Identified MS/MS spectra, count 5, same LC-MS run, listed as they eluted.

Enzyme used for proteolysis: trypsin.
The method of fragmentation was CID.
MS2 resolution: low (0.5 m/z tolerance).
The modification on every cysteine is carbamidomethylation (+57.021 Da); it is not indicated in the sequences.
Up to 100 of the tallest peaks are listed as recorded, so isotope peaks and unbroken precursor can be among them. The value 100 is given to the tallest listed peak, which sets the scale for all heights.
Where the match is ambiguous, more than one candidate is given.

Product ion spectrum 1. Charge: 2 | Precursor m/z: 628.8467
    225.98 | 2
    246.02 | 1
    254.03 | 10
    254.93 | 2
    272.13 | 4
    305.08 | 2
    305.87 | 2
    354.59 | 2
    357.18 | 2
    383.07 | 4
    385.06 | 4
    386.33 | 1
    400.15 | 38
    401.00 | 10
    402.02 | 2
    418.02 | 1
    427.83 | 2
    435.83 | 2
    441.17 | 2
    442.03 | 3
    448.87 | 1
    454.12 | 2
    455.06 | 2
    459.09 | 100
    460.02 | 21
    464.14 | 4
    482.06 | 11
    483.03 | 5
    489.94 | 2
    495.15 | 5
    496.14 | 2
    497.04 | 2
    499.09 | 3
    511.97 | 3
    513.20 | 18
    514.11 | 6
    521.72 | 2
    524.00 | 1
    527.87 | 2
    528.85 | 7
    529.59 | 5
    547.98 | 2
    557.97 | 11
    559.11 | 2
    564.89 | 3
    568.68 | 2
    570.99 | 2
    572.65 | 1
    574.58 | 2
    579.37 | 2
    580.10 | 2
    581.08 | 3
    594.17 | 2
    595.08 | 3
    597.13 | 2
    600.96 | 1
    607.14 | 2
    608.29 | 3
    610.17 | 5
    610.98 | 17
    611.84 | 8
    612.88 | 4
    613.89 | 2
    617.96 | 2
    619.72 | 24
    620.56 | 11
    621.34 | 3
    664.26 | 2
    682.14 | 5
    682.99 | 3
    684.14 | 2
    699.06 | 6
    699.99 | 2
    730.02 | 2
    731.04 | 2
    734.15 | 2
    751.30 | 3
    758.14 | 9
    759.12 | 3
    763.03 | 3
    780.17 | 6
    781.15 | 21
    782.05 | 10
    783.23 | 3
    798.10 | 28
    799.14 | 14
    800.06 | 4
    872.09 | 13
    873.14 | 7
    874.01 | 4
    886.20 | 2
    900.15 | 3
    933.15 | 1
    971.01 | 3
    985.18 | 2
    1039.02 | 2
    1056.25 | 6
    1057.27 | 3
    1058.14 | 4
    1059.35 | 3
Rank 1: VTALNEAVPGSAK
Match confidence: 0.99
Fragment ions: 305.08 = y3 | 459.09 = y5 | 557.97 = y6 | 758.14 = y8 | 872.09 = y9 | 1056.25 = y11 | 385.06 = b4 | 499.09 = b5 | 699.06 = b7 | 798.10 = b8 | 442.03 = y5-NH3 | 254.03 = b3-H2O | 482.06 = b5-NH3 | 610.17 = b6-H2O | 682.14 = b7-NH3 | 780.17 = b8-H2O | 781.15 = b8-NH3 | 610.98 = b6-NH3 or y7-H2O | 619.72 = precursor-H2O++ | 460.02 = y5 isotope | 559.11 = y6 isotope | 682.99 = b7-NH3 isotope | 699.99 = b7 isotope | 759.12 = y8 isotope | 782.05 = b8-NH3 isotope | 799.14 = b8 isotope | 873.14 = y9 isotope | 1057.27 = y11 isotope

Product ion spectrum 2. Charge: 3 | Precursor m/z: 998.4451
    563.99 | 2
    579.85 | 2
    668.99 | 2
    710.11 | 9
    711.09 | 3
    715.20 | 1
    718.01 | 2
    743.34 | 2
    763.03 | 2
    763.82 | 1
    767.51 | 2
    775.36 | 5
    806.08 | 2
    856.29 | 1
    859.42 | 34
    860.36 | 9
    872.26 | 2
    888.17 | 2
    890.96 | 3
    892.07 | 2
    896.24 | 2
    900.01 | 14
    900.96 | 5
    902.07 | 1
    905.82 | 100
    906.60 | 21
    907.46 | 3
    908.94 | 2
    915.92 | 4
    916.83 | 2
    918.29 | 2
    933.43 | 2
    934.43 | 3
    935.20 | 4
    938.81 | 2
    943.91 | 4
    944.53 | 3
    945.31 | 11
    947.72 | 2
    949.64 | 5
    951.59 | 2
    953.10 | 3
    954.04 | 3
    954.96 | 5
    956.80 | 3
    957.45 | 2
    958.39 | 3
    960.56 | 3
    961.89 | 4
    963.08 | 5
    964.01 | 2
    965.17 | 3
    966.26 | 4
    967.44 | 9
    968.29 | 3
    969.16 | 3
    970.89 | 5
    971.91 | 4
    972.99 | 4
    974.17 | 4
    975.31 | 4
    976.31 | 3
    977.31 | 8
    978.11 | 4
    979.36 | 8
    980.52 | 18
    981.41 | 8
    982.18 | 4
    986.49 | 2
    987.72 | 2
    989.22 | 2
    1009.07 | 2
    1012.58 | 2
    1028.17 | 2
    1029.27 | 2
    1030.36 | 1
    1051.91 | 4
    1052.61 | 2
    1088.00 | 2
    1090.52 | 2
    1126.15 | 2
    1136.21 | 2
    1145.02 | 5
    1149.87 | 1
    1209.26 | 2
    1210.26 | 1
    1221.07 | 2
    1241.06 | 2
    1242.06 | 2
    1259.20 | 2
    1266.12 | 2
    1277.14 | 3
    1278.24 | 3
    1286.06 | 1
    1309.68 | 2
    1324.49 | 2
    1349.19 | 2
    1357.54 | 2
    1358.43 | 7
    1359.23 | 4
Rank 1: DYPSNENANTGLPANQGEEGEGGKPYER
Match confidence: 0.99
Fragment ions: 775.36 = y14++ | 859.42 = y16++ | 915.92 = y17++ | 944.53 = y18++ | 1309.68 = y25++ | 905.82 = y26+++ | 900.01 = y26-H2O+++

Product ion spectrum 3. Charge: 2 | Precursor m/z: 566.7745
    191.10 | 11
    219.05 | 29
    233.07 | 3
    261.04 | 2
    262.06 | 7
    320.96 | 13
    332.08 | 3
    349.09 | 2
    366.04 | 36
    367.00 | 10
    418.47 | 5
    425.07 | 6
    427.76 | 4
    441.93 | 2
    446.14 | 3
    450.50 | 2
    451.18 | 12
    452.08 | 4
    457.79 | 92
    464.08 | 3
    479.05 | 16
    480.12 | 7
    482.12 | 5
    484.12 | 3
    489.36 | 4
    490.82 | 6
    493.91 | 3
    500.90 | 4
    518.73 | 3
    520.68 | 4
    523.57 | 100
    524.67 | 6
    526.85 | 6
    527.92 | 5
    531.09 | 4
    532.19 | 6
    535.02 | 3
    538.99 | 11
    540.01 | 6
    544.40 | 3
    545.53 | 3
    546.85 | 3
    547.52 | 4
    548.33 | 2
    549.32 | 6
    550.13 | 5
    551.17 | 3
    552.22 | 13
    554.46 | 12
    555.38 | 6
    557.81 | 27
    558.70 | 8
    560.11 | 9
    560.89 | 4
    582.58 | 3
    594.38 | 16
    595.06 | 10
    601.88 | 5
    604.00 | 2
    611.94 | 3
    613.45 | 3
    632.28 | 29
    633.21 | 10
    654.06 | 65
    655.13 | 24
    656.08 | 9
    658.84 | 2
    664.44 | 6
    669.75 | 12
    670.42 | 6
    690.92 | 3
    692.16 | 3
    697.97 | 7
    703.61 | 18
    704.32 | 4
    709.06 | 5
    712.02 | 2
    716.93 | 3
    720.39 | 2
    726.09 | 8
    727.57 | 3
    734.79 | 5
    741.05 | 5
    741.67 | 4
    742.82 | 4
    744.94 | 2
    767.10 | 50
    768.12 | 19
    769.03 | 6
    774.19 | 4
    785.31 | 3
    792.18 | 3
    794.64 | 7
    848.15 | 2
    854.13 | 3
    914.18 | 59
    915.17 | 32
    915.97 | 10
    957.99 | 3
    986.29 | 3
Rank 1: FAFLDNYSR
Match confidence: 0.99
Fragment ions: 262.06 = y2 | 425.07 = y3 | 538.99 = y4 | 654.06 = y5 | 767.10 = y6 | 914.18 = y7 | 457.79 = y7++ | 219.05 = b2 | 366.04 = b3 | 479.05 = b4 | 854.13 = b7-NH3 | 191.10 = a2 | 557.81 = precursor-H2O++ | 367.00 = b3 isotope | 480.12 = b4 isotope | 655.13 = y5 isotope | 768.12 = y6 isotope | 915.17 = y7 isotope

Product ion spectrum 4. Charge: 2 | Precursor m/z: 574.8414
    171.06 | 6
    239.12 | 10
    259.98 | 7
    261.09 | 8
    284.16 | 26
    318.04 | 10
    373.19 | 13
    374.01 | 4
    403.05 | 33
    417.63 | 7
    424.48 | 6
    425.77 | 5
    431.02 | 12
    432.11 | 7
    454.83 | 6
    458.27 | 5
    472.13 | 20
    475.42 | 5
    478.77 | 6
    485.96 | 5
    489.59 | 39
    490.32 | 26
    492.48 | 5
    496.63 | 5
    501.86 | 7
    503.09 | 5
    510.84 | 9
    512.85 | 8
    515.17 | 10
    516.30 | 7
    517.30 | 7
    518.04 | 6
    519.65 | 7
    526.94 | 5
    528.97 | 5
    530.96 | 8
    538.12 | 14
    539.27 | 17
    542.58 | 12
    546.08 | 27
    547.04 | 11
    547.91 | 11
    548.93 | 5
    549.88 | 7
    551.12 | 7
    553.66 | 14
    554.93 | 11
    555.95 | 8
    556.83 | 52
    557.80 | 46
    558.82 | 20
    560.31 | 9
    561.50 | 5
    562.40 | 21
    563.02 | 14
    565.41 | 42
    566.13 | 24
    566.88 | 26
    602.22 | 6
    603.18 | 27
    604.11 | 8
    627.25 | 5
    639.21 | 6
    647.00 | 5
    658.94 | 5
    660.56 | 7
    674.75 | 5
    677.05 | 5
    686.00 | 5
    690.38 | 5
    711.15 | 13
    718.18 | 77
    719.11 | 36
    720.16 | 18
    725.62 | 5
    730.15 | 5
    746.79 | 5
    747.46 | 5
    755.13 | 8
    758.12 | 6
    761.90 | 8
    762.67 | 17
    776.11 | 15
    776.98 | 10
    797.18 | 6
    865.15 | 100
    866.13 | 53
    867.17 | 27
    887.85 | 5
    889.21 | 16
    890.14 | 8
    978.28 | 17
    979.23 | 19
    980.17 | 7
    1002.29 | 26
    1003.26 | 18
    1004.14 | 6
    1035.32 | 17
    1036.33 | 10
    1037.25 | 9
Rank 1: LGLFDMVLIK
Match confidence: 0.99
Fragment ions: 259.98 = y2 | 373.19 = y3 | 472.13 = y4 | 603.18 = y5 | 718.18 = y6 | 865.15 = y7 | 978.28 = y8 | 489.59 = y8++ | 1035.32 = y9 | 171.06 = b2 | 284.16 = b3 | 431.02 = b4 | 546.08 = b5 | 677.05 = b6 | 776.11 = b7 | 889.21 = b8 | 1002.29 = b9 | 758.12 = b7-H2O | 403.05 = a4 | 565.41 = precursor-H2O++ | 374.01 = y3 isotope | 547.04 = b5 isotope | 604.11 = y5 isotope | 719.11 = y6 isotope | 776.98 = b7 isotope | 866.13 = y7 isotope | 890.14 = b8 isotope | 1003.26 = b9 isotope | 1036.33 = y9 isotope

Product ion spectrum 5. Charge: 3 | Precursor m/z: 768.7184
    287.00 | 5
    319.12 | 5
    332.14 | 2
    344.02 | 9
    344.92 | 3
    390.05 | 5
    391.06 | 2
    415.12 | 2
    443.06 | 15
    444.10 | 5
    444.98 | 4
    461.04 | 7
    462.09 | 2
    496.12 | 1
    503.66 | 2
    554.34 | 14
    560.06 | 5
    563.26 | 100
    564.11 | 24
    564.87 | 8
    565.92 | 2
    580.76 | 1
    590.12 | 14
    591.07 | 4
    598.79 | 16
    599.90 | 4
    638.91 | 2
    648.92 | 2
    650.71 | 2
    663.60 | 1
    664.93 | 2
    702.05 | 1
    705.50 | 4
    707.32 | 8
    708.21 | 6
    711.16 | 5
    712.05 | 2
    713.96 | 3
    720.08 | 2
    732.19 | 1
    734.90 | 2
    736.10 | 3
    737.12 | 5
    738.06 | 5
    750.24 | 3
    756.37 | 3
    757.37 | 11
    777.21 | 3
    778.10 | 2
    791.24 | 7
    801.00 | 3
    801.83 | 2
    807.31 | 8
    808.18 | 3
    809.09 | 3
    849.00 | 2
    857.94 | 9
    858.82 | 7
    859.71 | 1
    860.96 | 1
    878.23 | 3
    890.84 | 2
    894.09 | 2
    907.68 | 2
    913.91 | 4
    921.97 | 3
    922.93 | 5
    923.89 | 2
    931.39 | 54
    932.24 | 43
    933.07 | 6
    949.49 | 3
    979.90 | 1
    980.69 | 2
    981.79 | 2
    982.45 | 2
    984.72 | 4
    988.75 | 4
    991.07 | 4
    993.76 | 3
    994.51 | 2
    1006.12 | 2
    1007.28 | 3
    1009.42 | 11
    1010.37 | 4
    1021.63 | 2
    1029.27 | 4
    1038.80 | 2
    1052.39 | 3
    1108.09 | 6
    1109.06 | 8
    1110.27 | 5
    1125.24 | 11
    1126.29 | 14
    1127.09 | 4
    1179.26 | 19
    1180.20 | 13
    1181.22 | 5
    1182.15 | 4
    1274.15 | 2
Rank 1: (ac)-MLGVFNSSMVAPPEELVAAGSR
Match confidence: 0.99
Fragment ions: 319.12 = y3 | 390.05 = y4 | 461.04 = y5 | 560.06 = y6 | 1125.24 = y11 | 563.26 = y11++ | 598.79 = y12++ | 713.96 = y14++ | 757.37 = y15++ | 857.94 = y17++ | 287.00 = b2 | 344.02 = b3 | 443.06 = b4 | 791.24 = b7 | 878.23 = b8 | 1179.26 = b11 | 554.34 = y11-H2O++ | 590.12 = b5 or b11++ | 931.39 = y9 or y18++ | 1009.42 = y20++ or b9 | 462.09 = y5 isotope | 1180.20 = b11 isotope